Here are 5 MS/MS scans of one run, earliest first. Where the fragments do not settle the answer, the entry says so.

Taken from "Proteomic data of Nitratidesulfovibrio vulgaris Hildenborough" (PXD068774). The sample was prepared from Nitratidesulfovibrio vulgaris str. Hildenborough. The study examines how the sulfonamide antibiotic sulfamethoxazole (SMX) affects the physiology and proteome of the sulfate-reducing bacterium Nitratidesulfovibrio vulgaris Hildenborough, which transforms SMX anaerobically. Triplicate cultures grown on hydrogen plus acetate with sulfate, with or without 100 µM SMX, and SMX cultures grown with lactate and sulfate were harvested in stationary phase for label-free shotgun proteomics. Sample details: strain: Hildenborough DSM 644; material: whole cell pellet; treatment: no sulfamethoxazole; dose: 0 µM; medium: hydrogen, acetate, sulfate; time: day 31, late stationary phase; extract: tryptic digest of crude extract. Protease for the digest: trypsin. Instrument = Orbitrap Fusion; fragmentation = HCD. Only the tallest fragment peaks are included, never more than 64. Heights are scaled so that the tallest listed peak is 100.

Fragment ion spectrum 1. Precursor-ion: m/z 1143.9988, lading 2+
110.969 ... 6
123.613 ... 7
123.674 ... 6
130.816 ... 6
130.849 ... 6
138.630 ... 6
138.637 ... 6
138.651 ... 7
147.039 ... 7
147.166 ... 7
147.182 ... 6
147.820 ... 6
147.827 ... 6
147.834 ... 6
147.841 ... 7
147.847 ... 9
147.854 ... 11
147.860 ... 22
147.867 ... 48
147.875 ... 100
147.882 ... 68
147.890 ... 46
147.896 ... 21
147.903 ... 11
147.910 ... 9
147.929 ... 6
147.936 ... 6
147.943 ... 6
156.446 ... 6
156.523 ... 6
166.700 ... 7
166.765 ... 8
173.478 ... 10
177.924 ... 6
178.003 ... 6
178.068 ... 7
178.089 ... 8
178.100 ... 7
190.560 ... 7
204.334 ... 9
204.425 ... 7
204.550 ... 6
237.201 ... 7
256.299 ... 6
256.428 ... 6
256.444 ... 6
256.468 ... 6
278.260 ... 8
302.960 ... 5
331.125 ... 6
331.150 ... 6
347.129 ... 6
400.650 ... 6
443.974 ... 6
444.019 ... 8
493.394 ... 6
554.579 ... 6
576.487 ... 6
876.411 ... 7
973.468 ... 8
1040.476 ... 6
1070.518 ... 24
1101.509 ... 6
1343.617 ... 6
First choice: QTGGWGGGDQGDTPPPSGPDFEK [low, 60%]
Measured neutral mass: 2285.983 Da
Explained peaks:
110.969 ... 6 [unknown]
123.613 ... 7 [unknown]
123.674 ... 6 [unknown]
130.816 ... 6 [unknown]
130.849 ... 6 [unknown]
138.630 ... 6 [unknown]
138.637 ... 6 [unknown]
138.651 ... 7 [unknown]
147.039 ... 7 [unknown]
147.166 ... 7 [unknown]
147.182 ... 6 [unknown]
147.820 ... 6 [unknown]
147.827 ... 6 [unknown]
147.834 ... 6 [unknown]
147.841 ... 7 [unknown]
147.847 ... 9 [unknown]
147.854 ... 11 [unknown]
147.860 ... 22 [unknown]
147.867 ... 48 [unknown]
147.875 ... 100 [unknown]
147.882 ... 68 [unknown]
147.890 ... 46 [unknown]
147.896 ... 21 [unknown]
147.903 ... 11 [unknown]
147.910 ... 9 [unknown]
147.929 ... 6 [unknown]
147.936 ... 6 [unknown]
147.943 ... 6 [unknown]
156.446 ... 6 [unknown]
156.523 ... 6 [unknown]
166.700 ... 7 [unknown]
166.765 ... 8 [unknown]
173.478 ... 10 [unknown]
177.924 ... 6 [unknown]
178.003 ... 6 [unknown]
178.068 ... 7 [unknown]
178.089 ... 8 [unknown]
178.100 ... 7 [unknown]
190.560 ... 7 [unknown]
204.334 ... 9 [unknown]
204.425 ... 7 [unknown]
204.550 ... 6 [unknown]
237.201 ... 7 [unknown]
256.299 ... 6 [unknown]
256.428 ... 6 [unknown]
256.444 ... 6 [unknown]
256.468 ... 6 [unknown]
278.260 ... 8 [unknown]
302.960 ... 5 [unknown]
331.125 ... 6 [unknown]
331.150 ... 6 [unknown]
347.129 ... 6 [unknown]
400.650 ... 6 [unknown]
443.974 ... 6 [unknown]
444.019 ... 8 [unknown]
493.394 ... 6 [unknown]
554.579 ... 6 [unknown]
576.487 ... 6 [unknown]
876.411 ... 7 [y8]
973.468 ... 8 [y9]
1040.476 ... 6 [unknown]
1070.518 ... 24 [y10]
1101.509 ... 6 [unknown]
1343.617 ... 6 [y13]

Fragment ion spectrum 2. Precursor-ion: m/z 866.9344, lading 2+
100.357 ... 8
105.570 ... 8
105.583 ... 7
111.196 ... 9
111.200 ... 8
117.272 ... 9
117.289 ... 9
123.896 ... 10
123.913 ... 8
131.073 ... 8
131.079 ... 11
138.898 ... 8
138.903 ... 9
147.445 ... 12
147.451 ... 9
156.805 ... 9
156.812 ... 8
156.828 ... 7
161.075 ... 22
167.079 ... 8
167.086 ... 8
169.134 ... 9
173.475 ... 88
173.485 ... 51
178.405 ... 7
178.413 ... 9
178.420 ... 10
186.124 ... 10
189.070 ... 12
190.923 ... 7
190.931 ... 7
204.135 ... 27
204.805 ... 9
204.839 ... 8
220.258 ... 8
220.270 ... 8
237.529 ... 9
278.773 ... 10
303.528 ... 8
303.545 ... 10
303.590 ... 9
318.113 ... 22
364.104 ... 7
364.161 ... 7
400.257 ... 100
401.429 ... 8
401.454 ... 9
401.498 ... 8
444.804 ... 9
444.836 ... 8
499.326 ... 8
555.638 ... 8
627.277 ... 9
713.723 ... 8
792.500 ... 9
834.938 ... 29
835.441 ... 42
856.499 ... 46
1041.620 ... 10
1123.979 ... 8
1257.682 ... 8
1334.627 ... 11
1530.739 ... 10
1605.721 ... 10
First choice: GMEASDTGKPIM(ox)VPVGK [high, 99%]
Calculated monoisotopic mass: 1731.8535 Da; Bonds covered: 8 of 16; Source protein: ATP synthase subunit beta (atpD, Q72E04); Measured neutral mass: 1731.854 Da
Explained peaks:
100.357 ... 8 [unknown]
105.570 ... 8 [unknown]
105.583 ... 7 [unknown]
111.196 ... 9 [unknown]
111.200 ... 8 [unknown]
117.272 ... 9 [unknown]
117.289 ... 9 [unknown]
123.896 ... 10 [unknown]
123.913 ... 8 [unknown]
131.073 ... 8 [unknown]
131.079 ... 11 [unknown]
138.898 ... 8 [unknown]
138.903 ... 9 [unknown]
147.445 ... 12 [unknown]
147.451 ... 9 [unknown]
156.805 ... 9 [unknown]
156.812 ... 8 [unknown]
156.828 ... 7 [unknown]
161.075 ... 22 [a2]
167.079 ... 8 [unknown]
167.086 ... 8 [unknown]
169.134 ... 9 [unknown]
173.475 ... 88 [unknown]
173.485 ... 51 [unknown]
178.405 ... 7 [unknown]
178.413 ... 9 [unknown]
178.420 ... 10 [unknown]
186.124 ... 10 [y2-H2O]
189.070 ... 12 [b2]
190.923 ... 7 [unknown]
190.931 ... 7 [unknown]
204.135 ... 27 [y2]
204.805 ... 9 [unknown]
204.839 ... 8 [unknown]
220.258 ... 8 [unknown]
220.270 ... 8 [unknown]
237.529 ... 9 [unknown]
278.773 ... 10 [unknown]
303.528 ... 8 [unknown]
303.545 ... 10 [unknown]
303.590 ... 9 [unknown]
318.113 ... 22 [b3]
364.104 ... 7 [unknown]
364.161 ... 7 [unknown]
400.257 ... 100 [y4]
401.429 ... 8 [unknown]
401.454 ... 9 [unknown]
401.498 ... 8 [unknown]
444.804 ... 9 [unknown]
444.836 ... 8 [unknown]
499.326 ... 8 [y5]
555.638 ... 8 [unknown]
627.277 ... 9 [unknown]
713.723 ... 8 [unknown]
792.500 ... 9 [y8-CH4SO]
834.938 ... 29 [prec-CH4SO²⁺]
835.441 ... 42 [prec-CH4SO²⁺ iso1]
856.499 ... 46 [y8]
1041.620 ... 10 [y10]
1123.979 ... 8 [unknown]
1257.682 ... 8 [y12]
1334.627 ... 11 [unknown]
1530.739 ... 10 [unknown]
1605.721 ... 10 [unknown]

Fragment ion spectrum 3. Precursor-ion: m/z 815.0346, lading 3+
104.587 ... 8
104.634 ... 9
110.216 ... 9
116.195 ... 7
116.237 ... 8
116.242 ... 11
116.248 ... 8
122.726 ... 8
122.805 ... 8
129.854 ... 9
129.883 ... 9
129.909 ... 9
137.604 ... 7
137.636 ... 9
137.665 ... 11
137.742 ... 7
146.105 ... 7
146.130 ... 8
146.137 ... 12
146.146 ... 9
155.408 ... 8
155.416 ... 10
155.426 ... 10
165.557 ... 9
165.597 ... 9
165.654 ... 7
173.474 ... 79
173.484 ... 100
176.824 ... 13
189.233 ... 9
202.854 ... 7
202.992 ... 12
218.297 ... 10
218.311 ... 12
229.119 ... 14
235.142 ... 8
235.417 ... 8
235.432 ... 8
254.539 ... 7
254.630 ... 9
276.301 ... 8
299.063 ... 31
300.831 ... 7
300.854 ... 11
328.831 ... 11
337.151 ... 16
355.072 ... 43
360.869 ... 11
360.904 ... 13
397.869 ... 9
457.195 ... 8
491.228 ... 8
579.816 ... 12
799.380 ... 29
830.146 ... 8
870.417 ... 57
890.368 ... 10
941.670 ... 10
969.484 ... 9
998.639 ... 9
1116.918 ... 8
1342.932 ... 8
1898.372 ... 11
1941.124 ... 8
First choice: QPQYEPM(ox)PTEEQVASMYAATR [low, 60%]
Measured neutral mass: 2442.082 Da
Explained peaks:
104.587 ... 8 [unknown]
104.634 ... 9 [unknown]
110.216 ... 9 [unknown]
116.195 ... 7 [unknown]
116.237 ... 8 [unknown]
116.242 ... 11 [unknown]
116.248 ... 8 [unknown]
122.726 ... 8 [unknown]
122.805 ... 8 [unknown]
129.854 ... 9 [unknown]
129.883 ... 9 [unknown]
129.909 ... 9 [unknown]
137.604 ... 7 [unknown]
137.636 ... 9 [unknown]
137.665 ... 11 [unknown]
137.742 ... 7 [unknown]
146.105 ... 7 [unknown]
146.130 ... 8 [unknown]
146.137 ... 12 [unknown]
146.146 ... 9 [unknown]
155.408 ... 8 [unknown]
155.416 ... 10 [unknown]
155.426 ... 10 [unknown]
165.557 ... 9 [unknown]
165.597 ... 9 [unknown]
165.654 ... 7 [unknown]
173.474 ... 79 [unknown]
173.484 ... 100 [unknown]
176.824 ... 13 [unknown]
189.233 ... 9 [unknown]
202.854 ... 7 [unknown]
202.992 ... 12 [unknown]
218.297 ... 10 [unknown]
218.311 ... 12 [unknown]
229.119 ... 14 [unknown]
235.142 ... 8 [unknown]
235.417 ... 8 [unknown]
235.432 ... 8 [unknown]
254.539 ... 7 [unknown]
254.630 ... 9 [unknown]
276.301 ... 8 [unknown]
299.063 ... 31 [unknown]
300.831 ... 7 [unknown]
300.854 ... 11 [unknown]
328.831 ... 11 [unknown]
337.151 ... 16 [b3-NH3]
355.072 ... 43 [unknown]
360.869 ... 11 [unknown]
360.904 ... 13 [unknown]
397.869 ... 9 [unknown]
457.195 ... 8 [unknown]
491.228 ... 8 [unknown]
579.816 ... 12 [unknown]
799.380 ... 29 [y7]
830.146 ... 8 [unknown]
870.417 ... 57 [y8]
890.368 ... 10 [b7]
941.670 ... 10 [unknown]
969.484 ... 9 [y9]
998.639 ... 9 [unknown]
1116.918 ... 8 [unknown]
1342.932 ... 8 [unknown]
1898.372 ... 11 [unknown]
1941.124 ... 8 [unknown]

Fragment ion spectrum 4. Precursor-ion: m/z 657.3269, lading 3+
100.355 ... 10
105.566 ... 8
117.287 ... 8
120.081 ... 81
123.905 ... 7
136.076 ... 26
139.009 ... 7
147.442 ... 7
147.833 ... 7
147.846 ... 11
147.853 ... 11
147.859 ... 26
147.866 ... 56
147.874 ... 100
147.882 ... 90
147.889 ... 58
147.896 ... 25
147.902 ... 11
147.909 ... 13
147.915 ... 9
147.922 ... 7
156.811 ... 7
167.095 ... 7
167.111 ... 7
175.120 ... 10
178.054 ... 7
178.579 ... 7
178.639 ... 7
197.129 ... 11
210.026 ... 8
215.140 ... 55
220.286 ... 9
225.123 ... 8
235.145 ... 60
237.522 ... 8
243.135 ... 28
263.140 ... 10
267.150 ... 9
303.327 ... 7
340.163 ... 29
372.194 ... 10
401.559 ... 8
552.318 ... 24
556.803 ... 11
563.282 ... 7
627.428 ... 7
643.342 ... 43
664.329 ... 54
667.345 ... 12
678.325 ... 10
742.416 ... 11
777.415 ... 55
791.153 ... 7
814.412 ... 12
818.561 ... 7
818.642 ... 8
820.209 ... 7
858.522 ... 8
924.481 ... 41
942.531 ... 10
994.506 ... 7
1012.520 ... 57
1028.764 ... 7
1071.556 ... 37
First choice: YVPGANPTGTPTFDYTIR [fairly high, 90%]
Calculated monoisotopic mass: 1968.9581 Da; Bonds covered: 6 of 17; Source protein: Hemolysin-type calcium-binding repeat protein (DVU_1012, Q72DB7); Measured neutral mass: 1968.959 Da
Explained peaks:
100.355 ... 10 [unknown]
105.566 ... 8 [unknown]
117.287 ... 8 [unknown]
120.081 ... 81 [imm F]
123.905 ... 7 [unknown]
136.076 ... 26 [imm Y]
139.009 ... 7 [unknown]
147.442 ... 7 [unknown]
147.833 ... 7 [unknown]
147.846 ... 11 [unknown]
147.853 ... 11 [unknown]
147.859 ... 26 [unknown]
147.866 ... 56 [unknown]
147.874 ... 100 [unknown]
147.882 ... 90 [unknown]
147.889 ... 58 [unknown]
147.896 ... 25 [unknown]
147.902 ... 11 [unknown]
147.909 ... 13 [unknown]
147.915 ... 9 [unknown]
147.922 ... 7 [unknown]
156.811 ... 7 [unknown]
167.095 ... 7 [unknown]
167.111 ... 7 [unknown]
175.120 ... 10 [y1]
178.054 ... 7 [unknown]
178.579 ... 7 [unknown]
178.639 ... 7 [unknown]
197.129 ... 11 [unknown]
210.026 ... 8 [unknown]
215.140 ... 55 [unknown]
220.286 ... 9 [unknown]
225.123 ... 8 [unknown]
235.145 ... 60 [a2]
237.522 ... 8 [unknown]
243.135 ... 28 [unknown]
263.140 ... 10 [b2]
267.150 ... 9 [unknown]
303.327 ... 7 [unknown]
340.163 ... 29 [int. PGAN]
372.194 ... 10 [unknown]
401.559 ... 8 [unknown]
552.318 ... 24 [y4]
556.803 ... 11 [unknown]
563.282 ... 7 [unknown]
627.428 ... 7 [unknown]
643.342 ... 43 [unknown]
664.329 ... 54 [unknown]
667.345 ... 12 [y5]
678.325 ... 10 [unknown]
742.416 ... 11 [unknown]
777.415 ... 55 [unknown]
791.153 ... 7 [unknown]
814.412 ... 12 [y6]
818.561 ... 7 [unknown]
818.642 ... 8 [unknown]
820.209 ... 7 [unknown]
858.522 ... 8 [unknown]
924.481 ... 41 [unknown]
942.531 ... 10 [unknown]
994.506 ... 7 [y8-H2O]
1012.520 ... 57 [y8]
1028.764 ... 7 [unknown]
1071.556 ... 37 [unknown]

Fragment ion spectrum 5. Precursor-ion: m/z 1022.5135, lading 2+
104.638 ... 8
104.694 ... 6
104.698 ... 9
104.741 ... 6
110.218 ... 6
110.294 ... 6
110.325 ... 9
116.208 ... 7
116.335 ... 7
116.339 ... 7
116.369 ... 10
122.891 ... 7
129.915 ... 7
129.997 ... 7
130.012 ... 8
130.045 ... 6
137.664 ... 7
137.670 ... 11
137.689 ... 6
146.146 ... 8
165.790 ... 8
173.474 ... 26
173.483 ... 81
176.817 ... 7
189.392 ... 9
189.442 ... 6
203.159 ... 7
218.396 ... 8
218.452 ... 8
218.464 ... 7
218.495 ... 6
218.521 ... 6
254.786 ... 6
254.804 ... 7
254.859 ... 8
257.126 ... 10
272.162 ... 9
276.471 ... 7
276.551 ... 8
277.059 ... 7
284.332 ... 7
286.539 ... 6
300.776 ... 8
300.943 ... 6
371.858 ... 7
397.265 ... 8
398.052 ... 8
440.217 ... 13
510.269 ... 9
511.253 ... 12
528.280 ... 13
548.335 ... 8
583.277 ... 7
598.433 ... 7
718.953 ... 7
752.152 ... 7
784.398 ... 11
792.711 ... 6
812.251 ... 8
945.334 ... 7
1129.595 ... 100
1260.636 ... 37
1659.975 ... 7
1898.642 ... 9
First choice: SALANAQQMPGVDVDAMVVK [low, 60%]
Measured neutral mass: 2043.012 Da
Explained peaks:
104.638 ... 8 [unknown]
104.694 ... 6 [unknown]
104.698 ... 9 [unknown]
104.741 ... 6 [unknown]
110.218 ... 6 [unknown]
110.294 ... 6 [unknown]
110.325 ... 9 [unknown]
116.208 ... 7 [unknown]
116.335 ... 7 [unknown]
116.339 ... 7 [unknown]
116.369 ... 10 [unknown]
122.891 ... 7 [unknown]
129.915 ... 7 [unknown]
129.997 ... 7 [unknown]
130.012 ... 8 [unknown]
130.045 ... 6 [unknown]
137.664 ... 7 [unknown]
137.670 ... 11 [unknown]
137.689 ... 6 [unknown]
146.146 ... 8 [unknown]
165.790 ... 8 [unknown]
173.474 ... 26 [unknown]
173.483 ... 81 [unknown]
176.817 ... 7 [unknown]
189.392 ... 9 [unknown]
189.442 ... 6 [unknown]
203.159 ... 7 [unknown]
218.396 ... 8 [unknown]
218.452 ... 8 [unknown]
218.464 ... 7 [unknown]
218.495 ... 6 [unknown]
218.521 ... 6 [unknown]
254.786 ... 6 [unknown]
254.804 ... 7 [unknown]
254.859 ... 8 [unknown]
257.126 ... 10 [int. ANA]
272.162 ... 9 [b3]
276.471 ... 7 [unknown]
276.551 ... 8 [unknown]
277.059 ... 7 [unknown]
284.332 ... 7 [unknown]
286.539 ... 6 [unknown]
300.776 ... 8 [unknown]
300.943 ... 6 [unknown]
371.858 ... 7 [unknown]
397.265 ... 8 [unknown]
398.052 ... 8 [unknown]
440.217 ... 13 [b5-NH3]
510.269 ... 9 [b6-H2O]
511.253 ... 12 [b6-NH3]
528.280 ... 13 [b6]
548.335 ... 8 [unknown]
583.277 ... 7 [int. PGVDVD]
598.433 ... 7 [unknown]
718.953 ... 7 [unknown]
752.152 ... 7 [unknown]
784.398 ... 11 [b8]
792.711 ... 6 [unknown]
812.251 ... 8 [unknown]
945.334 ... 7 [unknown]
1129.595 ... 100 [y11]
1260.636 ... 37 [y12]
1659.975 ... 7 [unknown]
1898.642 ... 9 [unknown]